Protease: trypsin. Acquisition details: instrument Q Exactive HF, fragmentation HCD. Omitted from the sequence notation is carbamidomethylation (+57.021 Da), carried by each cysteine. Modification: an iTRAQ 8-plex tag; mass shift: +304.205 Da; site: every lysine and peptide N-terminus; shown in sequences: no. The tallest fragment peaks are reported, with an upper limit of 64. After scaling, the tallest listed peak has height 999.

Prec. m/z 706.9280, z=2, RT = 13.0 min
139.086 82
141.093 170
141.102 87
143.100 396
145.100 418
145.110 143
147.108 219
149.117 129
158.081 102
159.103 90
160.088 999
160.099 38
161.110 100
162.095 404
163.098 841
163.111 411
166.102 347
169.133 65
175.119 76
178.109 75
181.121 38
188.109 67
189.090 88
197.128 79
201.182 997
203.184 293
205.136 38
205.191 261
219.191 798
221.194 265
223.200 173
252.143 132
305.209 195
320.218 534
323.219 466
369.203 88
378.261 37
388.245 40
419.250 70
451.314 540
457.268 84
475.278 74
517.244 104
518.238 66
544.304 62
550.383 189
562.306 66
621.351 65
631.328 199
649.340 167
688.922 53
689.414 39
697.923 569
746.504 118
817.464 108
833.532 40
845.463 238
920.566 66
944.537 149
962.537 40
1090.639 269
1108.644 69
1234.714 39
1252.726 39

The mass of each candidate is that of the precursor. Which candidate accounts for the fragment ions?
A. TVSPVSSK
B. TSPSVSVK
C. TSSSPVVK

Best fit: C
Matched b and y ion counts: 3 for A, 4 for B and 6 for C.

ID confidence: 0.99
Ions assigned: 305.209 = tag ion; 378.261 = a1; 451.314 = y1; 475.278 = b2-H2O; 550.383 = y2; 562.306 = b3-H2O; 649.340 = b4-H2O; 697.923 = precursor-H2O²⁺; 746.504 = y4; 833.532 = y5; 845.463 = b6-H2O; 920.566 = y6; 944.537 = b7-H2O; 962.537 = b7